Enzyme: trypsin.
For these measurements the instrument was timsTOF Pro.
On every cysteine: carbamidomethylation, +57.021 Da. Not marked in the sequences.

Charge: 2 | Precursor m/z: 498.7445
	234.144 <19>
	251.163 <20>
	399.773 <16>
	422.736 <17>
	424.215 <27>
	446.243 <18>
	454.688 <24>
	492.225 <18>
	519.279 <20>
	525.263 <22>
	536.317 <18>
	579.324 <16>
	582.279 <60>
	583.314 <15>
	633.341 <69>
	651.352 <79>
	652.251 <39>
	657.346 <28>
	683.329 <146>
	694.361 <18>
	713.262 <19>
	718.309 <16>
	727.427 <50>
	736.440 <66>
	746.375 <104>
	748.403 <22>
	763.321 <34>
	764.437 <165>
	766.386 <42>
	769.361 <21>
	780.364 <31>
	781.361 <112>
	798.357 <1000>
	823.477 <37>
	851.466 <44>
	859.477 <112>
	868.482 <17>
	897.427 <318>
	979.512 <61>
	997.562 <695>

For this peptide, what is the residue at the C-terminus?
That is lysine (K).

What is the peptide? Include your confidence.
VVDTGTNYK
Estimated probability: 0.99

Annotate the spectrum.
424.215 y3, 525.263 y4, 582.279 y5, 683.329 y6, 798.357 y7, 897.427 y8

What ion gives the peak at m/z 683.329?
m/z 683.329 is y6: the last 6 residues (TGTNYK), charge 1+.

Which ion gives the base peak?
m/z 798.357 is assigned as y7, that is, the last 7 residues (DTGTNYK), charge 1+.